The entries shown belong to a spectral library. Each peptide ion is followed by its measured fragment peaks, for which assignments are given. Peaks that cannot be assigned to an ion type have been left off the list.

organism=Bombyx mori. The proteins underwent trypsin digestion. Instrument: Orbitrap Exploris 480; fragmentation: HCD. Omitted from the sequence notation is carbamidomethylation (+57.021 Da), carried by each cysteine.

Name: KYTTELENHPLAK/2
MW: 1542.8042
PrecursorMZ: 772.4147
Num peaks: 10
200.141 51 y(2)-H2O
218.151 37 y(2)
292.167 39 b(2)
428.294 100 y(4)
921.520 34 y(8)
1050.576 26 y(9)
1116.540 37 b(9)
1151.615 34 y(10)
1252.663 75 y(11)
1415.714 35 y(12)
ID confidence: almost certain

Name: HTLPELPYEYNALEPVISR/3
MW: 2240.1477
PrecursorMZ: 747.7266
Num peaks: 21
173.130 21 IS-CO internal
175.120 58 y(1)
187.146 77 TL-CO internal
197.130 16 PV internal
201.125 24 IS internal
215.141 35 TL internal
233.132 23 PY-CO internal
239.115 25 b(2)
261.127 17 PY internal
352.200 17 b(3)
390.169 34 PYE internal
571.361 100 y(5)
578.298 23 b(5)
673.371 20 b(6)-H2O
691.383 74 b(6)
700.405 50 y(6)
813.489 59 y(7)
884.529 31 y(8)
998.575 29 y(9)
1080.539 38 b(9)
1161.638 18 y(10)
ID confidence: almost certain

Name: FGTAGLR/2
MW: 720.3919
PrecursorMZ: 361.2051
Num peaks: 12
86.097 37 immonium L/I
120.082 100 immonium F
158.093 5 y(1)-NH3
175.120 17 y(1)
177.104 7 a(2)
205.098 7 b(2)
278.666 7 y(6)-H2O^2
345.227 10 y(3)
416.265 10 y(4)
517.313 11 y(5)
556.325 12 y(6)-H2O
574.334 30 y(6)
ID confidence: almost certain

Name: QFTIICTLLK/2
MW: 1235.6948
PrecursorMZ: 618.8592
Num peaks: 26
129.103 31 y(1)-H2O
130.087 23 y(1)-NH3
147.114 45 y(1)
187.145 39 TI-CO internal
215.141 15 TI internal
248.141 70 a(2)
258.125 26 b(2)-H2O
259.107 18 b(2)-NH3
260.198 38 y(2)
276.136 23 b(2)
357.161 23 ICT-H2O internal
359.174 20 b(3)-H2O
360.157 30 b(3)-NH3
373.283 14 y(3)
375.172 38 ICT internal
377.183 14 b(3)
472.258 14 b(4)-H2O
473.248 13 b(4)-NH3
474.331 24 y(4)
488.258 26 TIIC internal
609.849 18 prec-H2O^2
634.363 70 y(5)
747.449 100 y(6)
846.427 16 b(7)-H2O
860.536 32 y(7)
961.582 52 y(8)
ID confidence: almost certain

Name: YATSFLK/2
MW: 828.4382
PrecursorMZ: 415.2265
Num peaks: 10
120.082 14 immonium F
129.103 11 y(1)-H2O
130.087 10 y(1)-NH3
136.077 100 immonium Y
147.114 15 y(1)
207.114 9 a(2)
235.109 3 b(2)
260.199 10 y(2)
318.146 3 b(3)-H2O
595.349 4 y(5)
ID confidence: highly likely

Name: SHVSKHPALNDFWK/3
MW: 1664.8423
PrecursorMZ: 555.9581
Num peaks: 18
159.093 59 immonium W
169.098 14 PA internal
187.109 9 VS internal
197.105 21 a(2)
225.100 100 b(2)
324.169 26 b(3)
333.195 19 y(2)
434.254 17 KHPA internal
480.264 9 y(3)
495.761 13 y(8)^2
511.255 12 PALND internal
593.808 10 b(11)^2
658.345 28 b(6)-H2O
709.334 9 y(5)
712.381 12 y(12)-H2O^2
822.421 17 y(6)
893.458 17 y(7)
990.511 34 y(8)
ID confidence: almost certain